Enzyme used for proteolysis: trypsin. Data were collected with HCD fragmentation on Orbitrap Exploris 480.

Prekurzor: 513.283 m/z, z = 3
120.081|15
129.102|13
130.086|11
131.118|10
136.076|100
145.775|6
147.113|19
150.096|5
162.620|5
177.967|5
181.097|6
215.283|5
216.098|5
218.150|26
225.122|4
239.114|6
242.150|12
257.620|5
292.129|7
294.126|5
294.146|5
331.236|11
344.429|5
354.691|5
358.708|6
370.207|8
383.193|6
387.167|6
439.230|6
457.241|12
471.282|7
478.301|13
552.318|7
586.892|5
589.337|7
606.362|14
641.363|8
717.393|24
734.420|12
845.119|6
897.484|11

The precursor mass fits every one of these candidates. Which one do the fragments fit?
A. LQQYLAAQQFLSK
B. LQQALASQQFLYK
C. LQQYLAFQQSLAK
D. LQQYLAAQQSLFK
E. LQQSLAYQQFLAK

E, sequence LQQSLAYQQFLAK.

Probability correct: 99%
Peaks accounted for:
immonium F: 120.081
y1-H2O: 129.102
y1-NH3: 130.086
immonium Y: 136.076
y1: 147.113
QS internal: 216.098
y2: 218.150
b2-NH3: 225.122
b2: 242.150
YQ internal: 292.129
y3: 331.236
b3: 370.207
b4-H2O: 439.230
b4: 457.241
y4: 478.301
b5-H2O: 552.318
y5-NH3: 589.337
y5: 606.362
b6: 641.363
y6-NH3: 717.393
y6: 734.420
y7: 897.484